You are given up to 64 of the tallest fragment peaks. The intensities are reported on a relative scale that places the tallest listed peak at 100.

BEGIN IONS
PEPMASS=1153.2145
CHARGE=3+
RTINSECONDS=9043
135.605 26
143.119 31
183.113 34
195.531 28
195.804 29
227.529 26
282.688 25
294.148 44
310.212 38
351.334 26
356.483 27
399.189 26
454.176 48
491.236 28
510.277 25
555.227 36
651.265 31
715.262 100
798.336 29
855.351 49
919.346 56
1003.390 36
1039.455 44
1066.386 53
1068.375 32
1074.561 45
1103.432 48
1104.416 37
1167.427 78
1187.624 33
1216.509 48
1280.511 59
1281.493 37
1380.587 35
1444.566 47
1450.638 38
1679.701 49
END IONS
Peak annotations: 294.148 y2 +M[+15.9949]K, 454.176 y3 +C[+57.0215], 555.227 y4 +T, 715.262 y5 +C[+57.0215], 919.346 y7 +GF, 1066.386 y8 +M[+15.9949], 1167.427 y9 +T, 1280.511 y10 +L, 1074.561 b11, 1187.624 b12 +L, 855.351 y7-CH4SO, 1103.432 y9-CH4SO, 1216.509 y10-CH4SO, 183.113 b2-H2O
Rank 1: SLGLNNFASGILGGVTGGVTQAYLTM[+15.9949]GFC[+57.0215]TC[+57.0215]M[+15.9949]K (90%)
PTMs: oxidation on M26, carbamidomethylation on C29, carbamidomethylation on C31 and oxidation on M32
Molecular formula: C148H237N39O48S4
Precursor error: +0.9 ppm
Explained intensity: 49%
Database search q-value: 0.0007
From protein: Citrate/oxoglutarate carrier protein (YHM2, Q04013)
Protein positions: 104-136

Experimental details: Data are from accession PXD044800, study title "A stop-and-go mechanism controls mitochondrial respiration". The sample was sourced from Saccharomyces cerevisiae. Mitochondria solubilised in digitonin for blue-native PAGE slices, or in Laemmli buffer for SDS-PAGE sections; in-gel tryptic digestion; nano-LC C18 reversed phase; Orbitrap Exploris 480, positive mode, data-dependent HCD MS/MS, label-free. Experimental condition: material: mitochondria. The peptides come from proteins digested with trypsin. Instrument for these spectra: Orbitrap Exploris 480.